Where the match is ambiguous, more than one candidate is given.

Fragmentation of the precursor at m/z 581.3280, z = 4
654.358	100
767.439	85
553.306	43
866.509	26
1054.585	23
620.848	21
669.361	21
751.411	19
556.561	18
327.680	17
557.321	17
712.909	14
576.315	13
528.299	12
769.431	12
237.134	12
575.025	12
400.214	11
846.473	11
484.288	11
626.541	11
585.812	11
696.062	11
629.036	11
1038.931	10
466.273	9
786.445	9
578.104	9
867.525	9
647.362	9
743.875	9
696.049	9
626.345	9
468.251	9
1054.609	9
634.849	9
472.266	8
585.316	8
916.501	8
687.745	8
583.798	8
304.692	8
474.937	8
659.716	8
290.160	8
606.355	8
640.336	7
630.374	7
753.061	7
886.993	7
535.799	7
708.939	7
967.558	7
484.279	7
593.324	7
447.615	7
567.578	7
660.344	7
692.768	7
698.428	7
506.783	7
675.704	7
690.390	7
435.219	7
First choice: VHASLDKFLASVSTVLTSKYR
Reliability: 50%
Other candidates: VHASLDKFIASVSTVLTSKYR (prob. 50%)
Ion assignments for the first candidate: [(466.273, "y3"), (553.306, "y4"), (654.358, "y5"), (327.680, "y5²⁺"), (767.439, "y6"), (866.509, "y7"), (967.558, "y8"), (484.279, "y8²⁺"), (1054.585, "y9"), (620.848, "y11²⁺"), (712.909, "y13²⁺"), (786.445, "y14²⁺"), (696.062, "y19³⁺"), (556.561, "y20⁴⁺"), (237.134, "b2"), (751.411, "b7"), (585.316, "b11²⁺"), (634.849, "b12²⁺"), (647.362, "y12-H2O²⁺"), (290.160, "b3-H2O"), (576.315, "b11-H2O²⁺"), (626.345, "b12-NH3²⁺"), (669.361, "b13-H2O²⁺"), (769.431, "b15-H2O²⁺"), (585.812, "b11²⁺ M+1")]

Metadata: Sample organism: Mus musculus. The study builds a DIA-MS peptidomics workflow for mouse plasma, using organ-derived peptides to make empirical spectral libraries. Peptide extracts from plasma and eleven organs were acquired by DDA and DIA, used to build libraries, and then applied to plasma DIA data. Endogenous peptide extraction from mouse plasma (6 µL equivalent) and organs (400 µg equivalent); timsTOF HT LC-MS with DDA and DIA acquisition; some liver DDA runs compare precursor charge ranges 1-5 and 2-5. The spectra come from peptides that were not subjected to protease digestion. The instrument in this experiment was timsTOF HT.